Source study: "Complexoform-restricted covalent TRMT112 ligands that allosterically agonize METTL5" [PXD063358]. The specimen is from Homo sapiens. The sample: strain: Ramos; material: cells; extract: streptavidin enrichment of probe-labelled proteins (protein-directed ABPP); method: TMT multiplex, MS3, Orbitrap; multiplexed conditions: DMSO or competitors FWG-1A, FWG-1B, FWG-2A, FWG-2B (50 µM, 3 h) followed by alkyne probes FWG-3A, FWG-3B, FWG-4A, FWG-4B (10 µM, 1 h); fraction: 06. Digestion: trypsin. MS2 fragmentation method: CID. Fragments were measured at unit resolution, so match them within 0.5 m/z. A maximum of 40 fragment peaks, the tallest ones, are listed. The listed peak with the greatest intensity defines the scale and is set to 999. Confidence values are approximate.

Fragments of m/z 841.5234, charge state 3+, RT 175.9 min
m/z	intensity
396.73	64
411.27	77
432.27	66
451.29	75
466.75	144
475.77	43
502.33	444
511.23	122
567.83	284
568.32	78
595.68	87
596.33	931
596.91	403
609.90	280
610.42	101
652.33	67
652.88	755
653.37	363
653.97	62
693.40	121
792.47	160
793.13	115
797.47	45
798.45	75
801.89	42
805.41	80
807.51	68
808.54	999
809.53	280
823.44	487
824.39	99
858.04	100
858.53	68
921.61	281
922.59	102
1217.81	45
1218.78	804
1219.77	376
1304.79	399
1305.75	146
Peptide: [TMTpro]-AFAVVASALGIPSLLPFLK[TMTpro] (confidence 90%)
Modified residues: a TMTpro tag on the N-terminus and a TMTpro tag on K19
Chemical formula: C110[13C]14H202N22[15N]4O28
Calculated monoisotopic mass: 2521.5533 Da
Share of listed intensity explained: 67%
Bonds covered: 11 of 18
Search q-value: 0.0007
From protein: Splicing factor 3B subunit 1 (SF3B1, O75533)
Organism: Homo sapiens
Measured neutral mass: 2521.548 Da
Order not fixed by the main ion series: A1-V4, P12-L14, P16-L18
Assigned peaks:
396.73	64	b_5^2
411.27	77	?
432.27	66	b_6^2
451.29	75	y_1
466.75	144	?
475.77	43	b_7^2
502.33	444	?
511.23	122	b_8^2
567.83	284	b_9^2
568.32	78	?
595.68	87	?
596.33	931	b_10^2
596.91	403	?
609.90	280	y_8^2
610.42	101	?
652.33	67	?
652.88	755	b_11^2
653.37	363	?
653.97	62	?
693.40	121	b_4
792.47	160	b_5
793.13	115	?
797.47	45	?
798.45	75	?
801.89	42	?
805.41	80	?
807.51	68	?
808.54	999	y_4
809.53	280	y_4 M+1
823.44	487	?
824.39	99	?
858.04	100	b_15^2
858.53	68	?
921.61	281	y_5
922.59	102	?
1217.81	45	?
1218.78	804	y_8
1219.77	376	y_8 M+1
1304.79	399	b_11
1305.75	146	b_11 M+1